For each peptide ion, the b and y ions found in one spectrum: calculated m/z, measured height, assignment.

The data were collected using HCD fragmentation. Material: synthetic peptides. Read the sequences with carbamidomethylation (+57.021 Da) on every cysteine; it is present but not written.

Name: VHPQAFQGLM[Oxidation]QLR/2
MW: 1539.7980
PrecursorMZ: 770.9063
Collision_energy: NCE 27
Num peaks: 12
175.119 30 y1
237.135 519 b2
533.283 10 b5
652.843 999 y11^2
680.352 30 b6
721.372 90 y12^2
733.403 60 y6
861.461 40 y7
1008.530 80 y8
1079.567 100 y9
1207.625 20 y10
1304.678 689 y11

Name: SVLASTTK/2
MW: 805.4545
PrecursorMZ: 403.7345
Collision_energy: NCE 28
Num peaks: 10
147.113 30 y1
187.108 300 b2
248.160 60 y2
300.192 30 b3
310.684 40 y6^2
349.208 40 y3
436.240 140 y4
507.277 300 y5
620.361 999 y6
719.430 10 y7

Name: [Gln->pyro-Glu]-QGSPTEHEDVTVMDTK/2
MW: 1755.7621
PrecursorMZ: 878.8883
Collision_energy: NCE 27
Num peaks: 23
147.113 190 y1
248.160 999 y2
363.187 310 y3
454.193 120 b5
494.228 410 y4
587.774 170 y10^2
593.296 140 y5
694.344 180 y6
720.295 170 b7
751.346 300 y13^2
793.412 120 y7
794.862 70 y14^2
849.337 160 b8
908.439 170 y8
964.364 270 b9
1037.482 270 y9
1063.433 310 b10
1164.480 180 b11
1174.541 300 y10
1263.549 200 b12
1303.583 70 y11
1394.589 130 b13
1509.616 490 b14

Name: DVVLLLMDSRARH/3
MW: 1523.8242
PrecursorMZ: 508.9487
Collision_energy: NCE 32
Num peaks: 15
215.103 410 b2
312.178 30 y2
313.678 110 y5^2
314.171 240 b3
371.191 20 y6^2
427.255 50 b4
436.711 110 y7^2
493.253 370 y8^2
540.339 20 b5
549.795 709 y9^2
606.338 909 y10^2
607.334 250 b11^2
626.348 30 y5
655.872 999 y11^2
685.385 40 b12^2

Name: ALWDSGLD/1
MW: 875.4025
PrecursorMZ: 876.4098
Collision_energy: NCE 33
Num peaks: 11
185.128 999 b2
247.129 571 y2
304.150 143 y3
371.208 418 b3
391.182 479 y4
486.235 724 b4
506.209 204 y5
573.267 377 b5
630.288 764 b6
692.289 479 y6
743.372 275 b7

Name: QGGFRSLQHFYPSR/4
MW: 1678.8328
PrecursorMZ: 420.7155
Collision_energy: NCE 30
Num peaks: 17
175.119 210 y1
180.106 80 y3^2
262.151 90 y2
359.204 999 y3
403.701 160 y6^2
430.895 50 y10^3
479.918 60 y11^3
498.925 140 y12^3
506.260 20 b9^2
517.932 170 y13^3
522.267 639 y4
524.272 50 y8^2
567.788 30 y9^2
669.336 519 y5
746.394 140 b7
806.394 120 y6
874.453 50 b8

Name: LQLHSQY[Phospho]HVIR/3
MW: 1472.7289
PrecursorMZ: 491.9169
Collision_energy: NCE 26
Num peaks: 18
175.119 60 y1
242.150 290 b2
262.669 30 y4^2
288.203 50 y2
355.234 30 b3
384.184 10 y5^2
387.271 60 y3
448.213 100 y6^2
524.330 60 y4
544.240 50 b8^2
560.258 509 y8^2
593.774 20 b9^2
616.800 999 y9^2
680.830 70 y10^2
767.360 10 y5
895.419 10 y6
950.413 10 b7
982.451 150 y7

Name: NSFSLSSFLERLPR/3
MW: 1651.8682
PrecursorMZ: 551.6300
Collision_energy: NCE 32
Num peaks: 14
175.119 10 y1
202.082 120 b2
271.182 30 y4^2
272.172 20 y2
349.151 70 b3
385.256 20 y3
465.780 10 y7^2
509.296 70 y8^2
541.357 20 y4
552.812 350 y9^2
609.354 290 y10^2
652.870 999 y11^2
726.404 739 y12^2
769.920 150 y13^2

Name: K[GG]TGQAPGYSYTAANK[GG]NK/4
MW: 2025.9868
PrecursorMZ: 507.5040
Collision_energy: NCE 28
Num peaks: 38
147.113 40 y1
252.150 10 y3^2
261.156 110 y2
265.140 80 b4^2
300.659 60 b5^2
309.172 20 y4^2
344.193 50 b2
344.690 80 y5^2
349.185 10 b6^2
380.209 50 y6^2
401.214 40 b3
430.733 60 y7^2
459.227 20 b8^2
476.569 180 y12^3
500.248 10 y13^3
502.743 20 b9^2
503.294 100 y3
512.265 80 y8^2
529.273 639 b4
555.781 60 y9^2
584.275 40 b10^2
600.310 709 b5
617.337 350 y4
637.312 50 y10^2
665.823 110 y11^2
688.374 350 y5
705.836 120 b13^2
714.349 999 y12^2
749.868 80 y13^2
754.384 70 b7
759.411 320 y6
860.458 210 y7
1004.480 20 b9
1023.522 90 y8
1110.554 70 y9
1167.543 20 b10
1273.617 20 y10
1330.639 10 y11

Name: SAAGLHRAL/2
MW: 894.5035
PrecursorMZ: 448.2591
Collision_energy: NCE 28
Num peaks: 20
159.076 559 b2
203.139 20 y2
230.114 120 b3
248.653 90 y4^2
287.135 170 b4
305.195 80 y5^2
333.706 340 y6^2
347.193 100 b7^2
359.240 160 y3
369.224 999 y7^2
382.712 80 b8^2
400.219 40 b5
404.743 260 y8^2
496.299 659 y4
537.278 30 b6
609.383 170 y5
666.405 709 y6
693.379 20 b7
737.442 779 y7
808.479 30 y8